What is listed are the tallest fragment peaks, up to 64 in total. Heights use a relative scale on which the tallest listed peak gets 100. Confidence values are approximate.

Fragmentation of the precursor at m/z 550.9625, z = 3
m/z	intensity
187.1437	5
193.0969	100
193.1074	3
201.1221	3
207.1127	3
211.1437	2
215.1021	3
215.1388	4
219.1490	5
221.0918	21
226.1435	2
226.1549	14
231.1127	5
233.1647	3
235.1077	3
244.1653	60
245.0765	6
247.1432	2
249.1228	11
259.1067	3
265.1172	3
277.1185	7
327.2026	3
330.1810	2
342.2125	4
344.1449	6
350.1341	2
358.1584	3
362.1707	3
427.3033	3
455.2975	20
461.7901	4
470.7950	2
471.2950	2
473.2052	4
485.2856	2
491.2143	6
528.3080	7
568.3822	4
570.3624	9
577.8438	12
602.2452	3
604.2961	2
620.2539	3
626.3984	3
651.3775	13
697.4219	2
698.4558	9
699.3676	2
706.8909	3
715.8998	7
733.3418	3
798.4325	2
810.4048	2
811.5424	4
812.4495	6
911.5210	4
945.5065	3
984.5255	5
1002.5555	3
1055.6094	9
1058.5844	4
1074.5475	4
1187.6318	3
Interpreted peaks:
ion	m/z
a2	193.0969
IP internal	211.1437
VD internal	215.1021
FV-CO internal	219.1490
b2	221.0918
y2-H2O	226.1549
y2	244.1653
DE internal	245.0765
FV internal	247.1432
EF-CO internal	249.1228
EF-H2O internal	259.1067
EF internal	277.1185
GGVI internal	327.2026
KGGV internal	342.2125
VDE internal	344.1449
b3	350.1341
DEI internal	358.1584
FVD internal	362.1707
y9-H2O^2	461.7901
y9^2	470.7950
y9^2 isotope	471.2950
EFVD internal	491.2143
y10^2	528.3080
y6	570.3624
y11^2	577.8438
y12^2	651.3775
y7	698.4558
y13-H2O^2	706.8909
y13^2	715.8998
y8	811.5424
y10	1055.6094
Candidates: {"GYEFVDEIKGGVIPK": "99%"}
Precursor error: -0.5 ppm | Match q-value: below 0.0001 | Protein match: Elongation factor G (fusA-1, Q8KAG9) | Order taken from the database: G1-Y2, G10-I13, P14-K15

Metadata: The sample is from Chlorobaculum tepidum TLS. Sample details: material: whole cell lysate; time: 20 hours post incubation. The protease here was trypsin. Peptide fragmentation: HCD.